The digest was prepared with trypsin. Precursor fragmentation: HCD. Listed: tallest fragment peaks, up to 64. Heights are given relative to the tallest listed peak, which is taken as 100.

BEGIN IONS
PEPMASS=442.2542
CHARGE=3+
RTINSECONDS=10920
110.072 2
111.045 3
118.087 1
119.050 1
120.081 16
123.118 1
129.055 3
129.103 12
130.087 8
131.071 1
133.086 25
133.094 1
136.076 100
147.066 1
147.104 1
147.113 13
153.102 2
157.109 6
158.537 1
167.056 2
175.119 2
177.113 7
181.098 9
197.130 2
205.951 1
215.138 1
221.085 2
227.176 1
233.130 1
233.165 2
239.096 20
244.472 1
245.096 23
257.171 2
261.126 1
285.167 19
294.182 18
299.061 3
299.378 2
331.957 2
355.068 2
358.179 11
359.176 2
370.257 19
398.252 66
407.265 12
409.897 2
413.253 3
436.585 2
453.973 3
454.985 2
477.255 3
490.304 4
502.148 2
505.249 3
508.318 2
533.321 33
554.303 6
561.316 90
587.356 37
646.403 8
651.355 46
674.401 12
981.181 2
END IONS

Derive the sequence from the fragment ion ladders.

Since the precursor at m/z 442.2542 has charge 3+, its neutral mass is 1323.741 Da.

y-ion series, C-terminus onward, starting at 19.018 (water plus a proton):
y1 147.113: +128.095 = K
y2 294.182: +147.069 = F
y3 407.265: +113.083 = L/I
y4 554.303: +147.038 = M(+15.99)
y5 651.355: +97.052 = P
Delta mass, final y ion to intact peptide (MH+): 673.39 = residues not identified by this step

b-ion series, N-terminus onward, starting at 1.007 (a proton):
b2 285.167: +284.160 = a mass that would fit Q + R
b3 398.252: +113.085 = L/I
b4 561.316: +163.064 = Y
b5 674.401: +113.085 = L/I

Combined: <284.160>LYLPM[+15.9949]LFK. These steps give only the mass of each gap. Leu and Ile weigh the same, so both are written L.

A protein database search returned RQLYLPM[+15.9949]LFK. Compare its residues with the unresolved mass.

RQ weighs 284.160, for the gap of 284.160.
Calculated mass 1323.737 Da; observed 1323.741 Da.

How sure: 99%
Ions assigned: 147.11 = y1, 294.18 = y2, 407.27 = y3, 554.30 = y4, 651.36 = y5, 285.17 = b2, 398.25 = b3, 561.32 = b4, 674.40 = b5, 129.10 = y1-H2O, 130.09 = y1-NH3, 490.30 = y4-CH4SO, 587.36 = y5-CH4SO, 257.17 = a2, 370.26 = a3, 533.32 = a4, 646.40 = a5, 245.10 = int(PM[+15.9949]), 261.13 = int(M[+15.9949]L), 358.18 = int(LPM[+15.9949]), 505.25 = int(PM[+15.9949]LF), 120.08 = imm(F), 136.08 = imm(Y)